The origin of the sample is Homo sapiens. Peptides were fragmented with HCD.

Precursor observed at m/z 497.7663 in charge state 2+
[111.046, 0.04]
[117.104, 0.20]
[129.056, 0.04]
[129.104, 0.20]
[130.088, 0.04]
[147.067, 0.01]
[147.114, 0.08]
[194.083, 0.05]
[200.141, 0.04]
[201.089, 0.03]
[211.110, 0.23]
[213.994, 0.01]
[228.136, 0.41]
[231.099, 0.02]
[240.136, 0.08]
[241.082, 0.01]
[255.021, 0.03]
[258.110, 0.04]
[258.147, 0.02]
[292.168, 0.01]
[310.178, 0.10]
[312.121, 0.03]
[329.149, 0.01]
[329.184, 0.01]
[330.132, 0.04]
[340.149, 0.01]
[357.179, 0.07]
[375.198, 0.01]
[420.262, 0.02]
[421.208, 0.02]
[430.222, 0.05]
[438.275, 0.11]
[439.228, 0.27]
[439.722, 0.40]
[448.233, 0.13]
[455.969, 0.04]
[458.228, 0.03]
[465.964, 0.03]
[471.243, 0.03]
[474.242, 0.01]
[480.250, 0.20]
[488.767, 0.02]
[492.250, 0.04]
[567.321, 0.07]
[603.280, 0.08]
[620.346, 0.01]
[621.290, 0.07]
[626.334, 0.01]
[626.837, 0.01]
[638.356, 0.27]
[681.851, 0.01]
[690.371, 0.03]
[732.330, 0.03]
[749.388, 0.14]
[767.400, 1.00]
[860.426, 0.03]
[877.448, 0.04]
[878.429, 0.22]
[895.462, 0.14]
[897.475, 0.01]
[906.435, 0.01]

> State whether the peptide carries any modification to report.
No modification to report.

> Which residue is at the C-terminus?
Lysine, symbol K.

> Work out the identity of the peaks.
767.40 → y6
228.14 → b2
439.72 → y7-NH3^2
439.23 → y7-H2O^2
638.36 → y5
211.11 → b2-NH3
878.43 → y7-NH3
129.10 → y1-H2O
749.39 → y6-H2O
895.46 → y7
448.23 → y7^2
438.28 → y3
310.18 → y2
147.11 → y1
240.14 → internal EK-H2O
567.32 → y4
357.18 → b3
258.11 → internal QE
877.45 → y7-H2O
200.14 → a2
330.13 → internal EAE
130.09 → y1-NH3
492.25 → internal AEKY
458.23 → internal EAEK
312.12 → internal EAE-H2O
201.09 → internal EA
258.15 → internal EK
421.21 → internal EKY
488.77 → precursor-H2O^2
420.26 → y3-H2O
292.17 → y2-H2O
329.15 → internal QEA
375.20 → y6-H2O^2
620.35 → y5-H2O
340.15 → b3-NH3
329.18 → a3

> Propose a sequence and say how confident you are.
1. VQEAEKYK | 99%